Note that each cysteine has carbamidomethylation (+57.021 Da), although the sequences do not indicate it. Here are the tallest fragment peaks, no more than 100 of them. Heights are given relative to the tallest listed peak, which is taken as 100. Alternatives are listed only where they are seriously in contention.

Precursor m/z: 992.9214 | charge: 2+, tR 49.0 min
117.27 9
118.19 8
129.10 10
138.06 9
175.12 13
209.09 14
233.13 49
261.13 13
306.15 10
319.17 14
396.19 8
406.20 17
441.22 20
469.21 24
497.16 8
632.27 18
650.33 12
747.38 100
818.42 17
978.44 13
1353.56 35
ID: [-17.0265]-QPPYYSCQCAPPFSGSR (confidence 0.99)
Elemental formula: C87H121N23O27S2; Calculated monoisotopic mass: 1983.8244 Da; Explained intensity: 83%; Cleavages seen: 11 of 16; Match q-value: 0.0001; From protein: Neurogenic locus notch homolog protein 2 (NOTCH2, Q04721); Protein positions: 1394-1410; Precursor neutral mass: 1983.828 Da; Residues the ladder does not order: Q1-P2, S6-Q8, P12-F13, G15-S16
Fragment annotation:
  747.38 y_7+
  233.13 internal PY-CO
  1353.56 y_12+
  469.21 b_4+
  632.27 b_5+
  406.20 y_4+
  818.42 y_8+
  209.09 b_2+
  319.17 y_3+
  978.44 y_9+
  175.12 y_1+
  261.13 internal PY
  650.33 y_6+
  306.15 b_3+

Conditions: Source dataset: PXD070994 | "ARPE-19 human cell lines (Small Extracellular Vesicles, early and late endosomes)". The sample was sourced from Homo sapiens. Experimental condition: strain: ARPE-19; material: small extracellular vesicles. Proteolytic enzyme: trypsin. These spectra were measured on Q Exactive HF.